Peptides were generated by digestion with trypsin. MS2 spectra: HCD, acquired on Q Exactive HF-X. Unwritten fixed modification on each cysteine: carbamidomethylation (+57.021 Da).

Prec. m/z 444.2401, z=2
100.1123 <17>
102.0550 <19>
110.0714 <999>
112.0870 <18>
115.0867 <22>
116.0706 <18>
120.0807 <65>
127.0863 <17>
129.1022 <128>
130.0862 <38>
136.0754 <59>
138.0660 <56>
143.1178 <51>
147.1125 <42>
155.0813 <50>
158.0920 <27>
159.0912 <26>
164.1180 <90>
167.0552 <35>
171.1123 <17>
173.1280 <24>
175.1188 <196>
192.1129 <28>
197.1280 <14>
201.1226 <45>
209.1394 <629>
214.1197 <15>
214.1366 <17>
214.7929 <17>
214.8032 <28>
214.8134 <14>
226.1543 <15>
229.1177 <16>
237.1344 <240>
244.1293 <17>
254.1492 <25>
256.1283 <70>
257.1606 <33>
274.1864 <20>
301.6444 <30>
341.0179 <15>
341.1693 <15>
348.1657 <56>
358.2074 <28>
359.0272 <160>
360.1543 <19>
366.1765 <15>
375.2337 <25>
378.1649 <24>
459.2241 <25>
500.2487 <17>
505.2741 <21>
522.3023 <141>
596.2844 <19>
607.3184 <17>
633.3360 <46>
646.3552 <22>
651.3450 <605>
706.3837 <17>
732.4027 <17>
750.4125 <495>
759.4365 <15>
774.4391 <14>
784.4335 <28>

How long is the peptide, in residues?
Its length is 7 residues.

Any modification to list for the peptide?
None.

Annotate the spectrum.
immonium E = 102.0550 | immonium H = 110.0714 | immonium R-NH3 = 112.0870 | immonium F = 120.0807 | y1-NH3 = 158.0920 | TV-CO internal = 173.1280 | y1 = 175.1188 | TV internal = 201.1226 | a2 = 209.1394 | VE internal = 229.1177 | b2 = 237.1344 | y2-NH3 = 257.1606 | y2 = 274.1864 | b3-H2O = 348.1657 | y3-NH3 = 358.2074 | EFT-H2O internal = 360.1543 | b3 = 366.1765 | y3 = 375.2337 | EFT internal = 378.1649 | y4-NH3 = 505.2741 | y4 = 522.3023 | b5-H2O = 596.2844 | y5-H2O = 633.3360 | y5 = 651.3450 | y6-H2O = 732.4027 | y6 = 750.4125

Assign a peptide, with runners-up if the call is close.
HVEFTVR
Certainty: very strong
Competing matches: none

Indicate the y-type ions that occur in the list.
y1, y2, y3, y4, y5 and y6.

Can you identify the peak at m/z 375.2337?
What appears at m/z 375.2337 is y3, namely the last 3 residues (TVR), charge 1+.